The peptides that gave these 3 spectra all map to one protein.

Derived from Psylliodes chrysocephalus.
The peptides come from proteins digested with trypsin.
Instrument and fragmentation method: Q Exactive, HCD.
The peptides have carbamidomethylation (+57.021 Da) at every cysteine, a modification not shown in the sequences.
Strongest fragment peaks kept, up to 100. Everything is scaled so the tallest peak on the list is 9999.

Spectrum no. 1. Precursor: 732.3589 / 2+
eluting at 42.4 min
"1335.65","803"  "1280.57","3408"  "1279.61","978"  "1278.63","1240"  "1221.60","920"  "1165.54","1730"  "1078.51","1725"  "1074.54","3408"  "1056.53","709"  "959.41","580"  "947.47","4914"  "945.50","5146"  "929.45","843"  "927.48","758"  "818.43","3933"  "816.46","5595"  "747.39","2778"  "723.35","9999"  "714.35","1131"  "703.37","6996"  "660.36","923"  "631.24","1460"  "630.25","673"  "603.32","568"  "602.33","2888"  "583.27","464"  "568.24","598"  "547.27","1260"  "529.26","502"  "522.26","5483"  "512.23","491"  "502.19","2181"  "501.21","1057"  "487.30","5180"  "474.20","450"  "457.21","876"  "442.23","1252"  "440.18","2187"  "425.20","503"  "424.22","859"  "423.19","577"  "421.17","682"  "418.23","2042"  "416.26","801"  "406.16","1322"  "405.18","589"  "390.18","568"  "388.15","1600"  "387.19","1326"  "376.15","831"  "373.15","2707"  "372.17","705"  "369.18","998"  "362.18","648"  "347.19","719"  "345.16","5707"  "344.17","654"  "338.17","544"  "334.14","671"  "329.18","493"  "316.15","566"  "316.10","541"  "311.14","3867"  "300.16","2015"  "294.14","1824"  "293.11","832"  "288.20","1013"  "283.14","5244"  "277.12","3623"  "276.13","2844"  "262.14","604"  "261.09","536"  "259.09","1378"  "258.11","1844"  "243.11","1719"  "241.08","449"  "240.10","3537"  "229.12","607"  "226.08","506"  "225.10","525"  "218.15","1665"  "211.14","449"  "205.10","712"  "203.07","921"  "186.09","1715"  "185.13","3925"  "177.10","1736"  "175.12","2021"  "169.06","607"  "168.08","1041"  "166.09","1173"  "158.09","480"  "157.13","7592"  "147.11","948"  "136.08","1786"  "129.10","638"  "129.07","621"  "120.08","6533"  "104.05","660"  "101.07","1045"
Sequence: QGGFEELTDAQIR (99%)
Assignments: 175.12 (y1+) | 288.20 (y2+) | 416.26 (y3+) | 487.30 (y4+) | 602.33 (y5+) | 703.37 (y6+) | 816.46 (y7+) | 945.50 (y8+) | 1074.54 (y9+) | 1221.60 (y10+) | 1278.63 (y11+) | 1335.65 (y12+) | 186.09 (b2+) | 243.11 (b3+) | 390.18 (b4+) | 927.48 (y8-H2O+) | 1056.53 (y9-H2O+) | 529.26 (y9-NH3++) | 168.08 (b2-H2O+) | 169.06 (b2-NH3+) | 225.10 (b3-H2O+) | 226.08 (b3-NH3+) | 372.17 (b4-H2O+) | 373.15 (b4-NH3+) | 501.21 (b5-H2O+) | 502.19 (b5-NH3+) | 630.25 (b6-H2O+) | 631.24 (b6-NH3+) | 959.41 (b9-H2O+) | 101.07 (a1+) | 158.09 (a2+) | 362.18 (a4+) | 723.35 (precursor-H2O++) | 334.14 (int. GFE) | 388.15 (int. FEE-H2O) | 406.16 (int. FEE) | 120.08 (Imm-F)

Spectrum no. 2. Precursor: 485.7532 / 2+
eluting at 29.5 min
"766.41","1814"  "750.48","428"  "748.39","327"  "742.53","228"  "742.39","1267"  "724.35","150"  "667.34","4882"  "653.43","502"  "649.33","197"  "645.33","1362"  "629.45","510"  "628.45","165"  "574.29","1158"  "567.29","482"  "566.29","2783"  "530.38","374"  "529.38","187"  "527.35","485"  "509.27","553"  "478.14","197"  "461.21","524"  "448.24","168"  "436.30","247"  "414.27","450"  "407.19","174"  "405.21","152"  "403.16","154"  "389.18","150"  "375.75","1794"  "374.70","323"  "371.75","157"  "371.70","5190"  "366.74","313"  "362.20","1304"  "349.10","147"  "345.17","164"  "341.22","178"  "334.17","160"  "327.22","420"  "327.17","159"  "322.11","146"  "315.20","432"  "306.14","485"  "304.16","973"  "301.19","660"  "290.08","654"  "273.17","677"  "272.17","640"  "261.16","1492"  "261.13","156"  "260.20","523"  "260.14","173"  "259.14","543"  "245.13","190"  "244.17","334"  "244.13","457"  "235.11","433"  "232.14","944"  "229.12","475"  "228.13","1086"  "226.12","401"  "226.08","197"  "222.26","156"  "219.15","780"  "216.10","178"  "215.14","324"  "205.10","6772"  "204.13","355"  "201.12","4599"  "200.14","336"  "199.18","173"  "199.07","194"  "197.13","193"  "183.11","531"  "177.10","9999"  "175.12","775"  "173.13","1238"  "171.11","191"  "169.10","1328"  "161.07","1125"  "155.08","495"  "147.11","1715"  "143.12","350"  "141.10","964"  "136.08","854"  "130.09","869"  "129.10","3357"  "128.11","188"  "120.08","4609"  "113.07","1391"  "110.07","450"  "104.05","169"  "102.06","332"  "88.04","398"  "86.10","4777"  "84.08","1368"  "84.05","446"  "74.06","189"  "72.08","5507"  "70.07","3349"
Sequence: GFVTGFTNK (99%)
Assignments: 147.11 (y1+) | 261.16 (y2+) | 362.20 (y3+) | 509.27 (y4+) | 566.29 (y5+) | 667.34 (y6+) | 334.17 (y6++) | 766.41 (y7+) | 205.10 (b2+) | 304.16 (b3+) | 405.21 (b4+) | 129.10 (y1-H2O+) | 130.09 (y1-NH3+) | 244.13 (y2-NH3+) | 345.17 (y3-NH3+) | 649.33 (y6-H2O+) | 748.39 (y7-H2O+) | 374.70 (y7-H2O++) | 448.24 (y8-H2O++) | 177.10 (a2+) | 173.13 (int. VT-CO) | 183.11 (int. VT-H2O) | 201.12 (int. VT) | 216.10 (int. TN) | 306.14 (int. TGF) | 407.19 (int. TGFT) | 72.08 (Imm-V) | 74.06 (Imm-T) | 84.08 (Imm-K-NH3) | 120.08 (Imm-F)

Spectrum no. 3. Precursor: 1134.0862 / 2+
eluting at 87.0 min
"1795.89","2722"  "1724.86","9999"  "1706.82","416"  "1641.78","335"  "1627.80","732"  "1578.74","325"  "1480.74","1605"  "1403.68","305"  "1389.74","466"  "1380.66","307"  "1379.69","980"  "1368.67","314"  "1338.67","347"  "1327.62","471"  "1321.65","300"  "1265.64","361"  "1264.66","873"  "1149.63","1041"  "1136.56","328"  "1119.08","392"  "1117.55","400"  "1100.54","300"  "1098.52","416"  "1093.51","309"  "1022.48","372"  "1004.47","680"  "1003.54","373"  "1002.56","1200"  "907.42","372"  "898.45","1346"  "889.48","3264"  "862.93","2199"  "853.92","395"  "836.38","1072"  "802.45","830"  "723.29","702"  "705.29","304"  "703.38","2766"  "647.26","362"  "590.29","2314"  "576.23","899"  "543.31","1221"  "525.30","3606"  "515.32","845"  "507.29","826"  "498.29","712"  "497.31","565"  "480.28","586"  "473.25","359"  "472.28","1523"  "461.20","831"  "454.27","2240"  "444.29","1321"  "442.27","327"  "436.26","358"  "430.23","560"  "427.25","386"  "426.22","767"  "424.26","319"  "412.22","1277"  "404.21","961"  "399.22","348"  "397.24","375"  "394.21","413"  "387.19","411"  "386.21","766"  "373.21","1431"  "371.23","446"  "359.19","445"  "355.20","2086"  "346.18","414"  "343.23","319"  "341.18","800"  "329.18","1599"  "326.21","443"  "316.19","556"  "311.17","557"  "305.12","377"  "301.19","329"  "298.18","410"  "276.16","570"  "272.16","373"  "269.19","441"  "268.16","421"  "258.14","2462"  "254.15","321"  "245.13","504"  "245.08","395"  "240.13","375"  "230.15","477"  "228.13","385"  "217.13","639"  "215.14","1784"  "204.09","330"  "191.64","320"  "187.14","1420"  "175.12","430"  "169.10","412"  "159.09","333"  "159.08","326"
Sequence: TLTGVAPFTDDFISVLWQEK (99%)
Assignments: 276.16 (y2+) | 404.21 (y3+) | 590.29 (y4+) | 703.38 (y5+) | 802.45 (y6+) | 889.48 (y7+) | 1002.56 (y8+) | 1149.63 (y9+) | 1264.66 (y10+) | 1379.69 (y11+) | 1480.74 (y12+) | 1627.80 (y13+) | 1724.86 (y14+) | 862.93 (y14++) | 1795.89 (y15+) | 898.45 (y15++) | 215.14 (b2+) | 373.21 (b4+) | 472.28 (b5+) | 543.31 (b6+) | 258.14 (y2-H2O+) | 386.21 (y3-H2O+) | 387.19 (y3-NH3+) | 853.92 (y14-H2O++) | 298.18 (b3-H2O+) | 355.20 (b4-H2O+) | 454.27 (b5-H2O+) | 525.30 (b6-H2O+) | 1100.54 (b11-H2O+) | 187.14 (a2+) | 515.32 (a6+) | 159.08 (int. TG) | 169.10 (int. AP) | 217.13 (int. PF-CO) | 228.13 (int. GVA) | 245.13 (int. PF) | 268.16 (int. VAP) | 329.18 (int. TGVA) | 346.18 (int. PFT) | 371.23 (int. LTGV) | 461.20 (int. PFTD) | 576.23 (int. PFTDD) | 159.09 (Imm-W)

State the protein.
MICOS complex subunit MIC60 (PSYICH_LOCUS14393, A0A9P0D8Y2).

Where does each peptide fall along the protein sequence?
TLTGVAPFTDDFISVLWQEK (85-104), GFVTGFTNK (120-128), QGGFEELTDAQIR (409-421).

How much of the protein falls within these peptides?
42 of the 723 residues, or 6%.